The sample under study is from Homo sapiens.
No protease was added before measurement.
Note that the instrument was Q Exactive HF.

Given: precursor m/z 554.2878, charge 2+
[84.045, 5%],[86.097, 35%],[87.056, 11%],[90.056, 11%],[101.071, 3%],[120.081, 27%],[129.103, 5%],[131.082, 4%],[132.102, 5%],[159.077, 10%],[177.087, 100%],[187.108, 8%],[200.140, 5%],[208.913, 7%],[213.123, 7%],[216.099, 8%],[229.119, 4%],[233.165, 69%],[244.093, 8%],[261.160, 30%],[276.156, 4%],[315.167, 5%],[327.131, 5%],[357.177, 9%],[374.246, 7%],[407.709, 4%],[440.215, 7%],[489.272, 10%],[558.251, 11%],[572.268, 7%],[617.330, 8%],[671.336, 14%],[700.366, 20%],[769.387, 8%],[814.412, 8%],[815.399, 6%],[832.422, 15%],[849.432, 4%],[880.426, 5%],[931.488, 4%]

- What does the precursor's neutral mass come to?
  1106.561 Da; that is (m/z − 1.00728) times 2.

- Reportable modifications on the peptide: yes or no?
  The answer is no.

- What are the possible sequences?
  FILDQTNVSA
Probability: 99%

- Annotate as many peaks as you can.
  84.045: imm(Q-17)
86.097: imm(L/I)
87.056: imm(N)
90.056: y1
101.071: imm(Q)
120.081: imm(F)
159.077: y2-18
177.087: y2
187.108: internal VS
216.099: internal TN
229.119: internal LD
233.165: a2
244.093: internal DQ
261.160: b2
276.156: y3
315.167: internal TNV
357.177: internal LDQ
374.246: b3
489.272: b4
617.330: b5
700.366: b6-18
814.412: b7-18
815.399: b7-17
832.422: b7
931.488: b8

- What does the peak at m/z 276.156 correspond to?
  m/z 276.156 represents y3, namely the last 3 residues (VSA), charge 1+.

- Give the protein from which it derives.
  Heterogeneous nuclear ribonucleoprotein U (HNRNPU, Q00839), residues 577 to 586.